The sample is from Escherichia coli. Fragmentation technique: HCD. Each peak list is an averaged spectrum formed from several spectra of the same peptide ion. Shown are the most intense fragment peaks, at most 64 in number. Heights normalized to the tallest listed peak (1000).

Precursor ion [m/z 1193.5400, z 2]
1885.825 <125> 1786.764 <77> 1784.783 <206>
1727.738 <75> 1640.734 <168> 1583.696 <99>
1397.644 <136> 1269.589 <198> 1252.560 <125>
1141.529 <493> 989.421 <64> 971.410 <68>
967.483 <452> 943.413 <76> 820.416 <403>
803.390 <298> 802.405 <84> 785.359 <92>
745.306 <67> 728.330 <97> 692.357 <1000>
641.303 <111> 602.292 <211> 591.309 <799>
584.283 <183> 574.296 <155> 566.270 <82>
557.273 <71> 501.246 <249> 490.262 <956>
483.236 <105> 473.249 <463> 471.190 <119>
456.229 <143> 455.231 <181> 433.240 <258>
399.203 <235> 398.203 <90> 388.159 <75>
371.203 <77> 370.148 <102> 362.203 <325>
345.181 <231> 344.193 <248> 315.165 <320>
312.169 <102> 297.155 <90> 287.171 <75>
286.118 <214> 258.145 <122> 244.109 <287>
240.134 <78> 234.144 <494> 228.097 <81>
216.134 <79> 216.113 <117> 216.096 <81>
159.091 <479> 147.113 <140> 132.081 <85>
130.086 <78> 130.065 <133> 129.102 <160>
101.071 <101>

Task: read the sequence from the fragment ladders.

The 2+ precursor ion, m/z 1193.5400, has neutral mass 2385.065 Da.

y series, C-terminal residue first, counted from water plus a proton (19.018):
y1 147.113: +128.095 = K
y2 234.144: +87.031 = S
y3 362.203: +128.059 = Q
y4 433.240: +71.037 = A
y5 490.262: +57.022 = G
y6 591.309: +101.047 = T
y7 692.357: +101.048 = T
y8 820.416: +128.059 = Q
y9 967.483: +147.067 = F
y(n) 1141.529: +174.046 = possibly A + C, or S + S
y(n) 1269.589: +128.060 = Q
y(n) 1397.644: +128.055 = Q
y(n) 1583.696: +186.052 = possibly A + D, or E + G
y(n) 1640.734: +57.038 = G
y(n) 1784.783: +144.049 = possibly G + S
y(n) 1885.825: +101.042 = T
MH+ minus the last y ion: 500.25 = a gap, left open

The b series is read from the N-terminus and starts from a proton (1.007):
b(n) 258.145: +257.138 = possibly E + K, or R + T
b(n) 315.165: +57.020 = G
b(n) 501.246: +186.081 = W
b(n) 602.292: +101.046 = T

Putting the steps together: [257.138]GWT[144.049]G[186.052]QQ[174.046]FQTTGAQSK. This is not a full sequence.

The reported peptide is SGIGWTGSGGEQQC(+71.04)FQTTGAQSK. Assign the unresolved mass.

257.138 = SGI (calculated 257.138)
144.049 = GS (calculated 144.053)
186.052 = GE (calculated 186.064)
174.046 = C(+71.04) (calculated 174.046)
Peptide mass: 2385.066 Da (calculated).

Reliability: confident
Annotated peaks:
* 692.357 = y7
* 490.262 = y5
* 591.309 = y6
* 234.144 = y2
* 1141.529 = y10
* 159.091 = imm(W)
* 473.249 = a5
* 967.483 = y9
* 820.416 = y8
* 362.203 = y3
* 315.165 = b4
* 244.109 = int(GW)
* 433.240 = y4
* 501.246 = b5
* 344.193 = y3-H2O
* 602.292 = b6
* 1784.783 = y17
* 1269.589 = y11
* 584.283 = b6-H2O
* 1640.734 = y15
* 129.102 = y1-H2O
* 574.296 = a6
* 147.113 = y1
* 1397.644 = y12
* 1885.825 = y18
* 1252.560 = y11-NH3
* 258.145 = b3
* 216.113 = int(GW-CO)
* 641.303 = b7-H2O
* 483.236 = b5-H2O
* 101.071 = imm(Q)
* 1583.696 = y14
* 728.330 = b8-H2O
* 785.359 = b9-H2O
* 297.155 = b4-H2O
* 802.405 = y8-H2O
* 216.096 = int(QS)
* 216.134 = y2-H2O
* 130.086 = y1-NH3
* 240.134 = b3-H2O
* 943.413 = y18 2+
* 287.171 = a4